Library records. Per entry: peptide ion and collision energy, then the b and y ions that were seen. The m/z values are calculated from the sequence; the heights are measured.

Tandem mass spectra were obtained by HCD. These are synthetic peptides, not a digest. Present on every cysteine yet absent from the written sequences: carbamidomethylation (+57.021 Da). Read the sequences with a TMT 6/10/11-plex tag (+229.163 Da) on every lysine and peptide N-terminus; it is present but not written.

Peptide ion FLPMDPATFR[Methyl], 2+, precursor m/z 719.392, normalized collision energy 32
189.135 90 y1
377.239 290 b1
474.734 10 y8^2
490.323 350 b2
605.341 999 y5
718.416 30 b4
833.443 579 b5
948.461 210 y8
1001.533 20 b7
1061.545 60 y9
1102.580 10 b8
1249.649 10 b9

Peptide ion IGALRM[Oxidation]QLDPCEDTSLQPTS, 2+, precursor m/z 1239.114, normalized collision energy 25
207.098 20 y2
304.150 130 y3
343.254 20 b1
432.209 50 y4
584.397 10 b4
733.373 30 y7
815.418 10 b12^2
872.932 120 b13^2
923.455 20 b14^2
966.971 30 b15^2
1015.592 10 b7
1023.513 100 b16^2
1087.543 999 b17^2
1128.676 30 b8
1136.069 30 b18^2
1186.593 120 b19^2
1234.526 390 y11
1243.703 519 b9
1349.553 10 y12
1744.856 10 b13

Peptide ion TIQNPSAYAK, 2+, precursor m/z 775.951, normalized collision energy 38
331.218 979 b1
376.276 609 y1
433.253 30 y6^2
444.302 639 b2
447.313 480 y2
572.361 699 b3
610.376 410 y3
681.413 240 y4
686.403 759 b4
768.445 150 y5
783.456 40 b5
865.498 999 y6
870.488 110 b6
941.525 190 b7
979.541 260 y7
1104.589 130 b8
1107.600 160 y8
1175.626 80 b9
1220.684 100 y9

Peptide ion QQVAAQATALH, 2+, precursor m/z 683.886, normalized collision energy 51
156.077 999 y1
269.161 60 y2
358.229 390 b1
486.287 599 b2
585.356 310 b3
656.393 290 b4
727.430 120 b5
855.489 50 b6
926.526 10 b7

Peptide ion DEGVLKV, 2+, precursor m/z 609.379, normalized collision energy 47
345.197 749 b1
474.240 460 b2
475.344 380 y2
531.261 999 b3
550.839 30 b6^2
588.428 280 y3
630.330 849 b4
687.497 30 y4
743.414 300 b5
744.518 70 y5
873.561 80 y6

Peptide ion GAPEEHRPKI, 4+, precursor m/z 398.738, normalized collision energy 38
287.192 310 b1
293.862 30 y5^3
358.229 999 b2
371.760 60 y4^2
440.290 260 y5^2
489.360 30 y2
504.811 120 y6^2
569.333 120 y7^2
584.324 80 b4
586.413 200 y3
617.859 20 y8^2
713.367 10 b5

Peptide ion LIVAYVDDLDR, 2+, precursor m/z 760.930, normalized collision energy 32
175.119 999 y1
290.146 50 y2
343.254 879 b1
403.230 919 y3
456.338 769 b2
518.257 799 y4
555.407 539 b3
626.444 549 b4
633.284 80 y5
732.352 90 y6
789.507 420 b5
888.576 190 b6
895.416 200 y7
966.453 410 y8
1003.603 430 b7
1065.521 549 y9
1118.630 539 b8
1178.605 569 y10
1231.714 50 b9
1346.740 340 b10